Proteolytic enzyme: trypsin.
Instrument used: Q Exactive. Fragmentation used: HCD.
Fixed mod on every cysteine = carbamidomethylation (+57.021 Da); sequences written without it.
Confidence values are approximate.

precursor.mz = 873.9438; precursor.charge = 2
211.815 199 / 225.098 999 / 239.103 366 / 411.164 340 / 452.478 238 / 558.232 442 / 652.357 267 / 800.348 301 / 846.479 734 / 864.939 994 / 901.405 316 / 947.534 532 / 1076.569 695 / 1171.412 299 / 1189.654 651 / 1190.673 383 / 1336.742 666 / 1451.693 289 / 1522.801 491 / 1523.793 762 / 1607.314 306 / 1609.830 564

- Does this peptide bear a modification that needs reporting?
  No modifications to list.

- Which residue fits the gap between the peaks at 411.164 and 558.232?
  A residue mass of 147.068, that of phenylalanine (F), matches the observed gap of 147.068.

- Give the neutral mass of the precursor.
  Taking the proton mass 1.00728 off the m/z and then multiplying by 2 gives 1745.873 Da.

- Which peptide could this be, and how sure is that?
  - HSGEFIETPIISNFR (prob. 0.99)

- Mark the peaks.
  b2 (225.098) | parent-H2O²⁺ (864.939) | y13 M+1 (1523.793) | y7 (846.479) | y9 (1076.569) | y11 (1336.742) | y10 (1189.654) | y14 (1609.830) | y8 (947.534) | y13 (1522.801) | b5 (558.232) | b4 (411.164) | b8 (901.405) | b7 (800.348)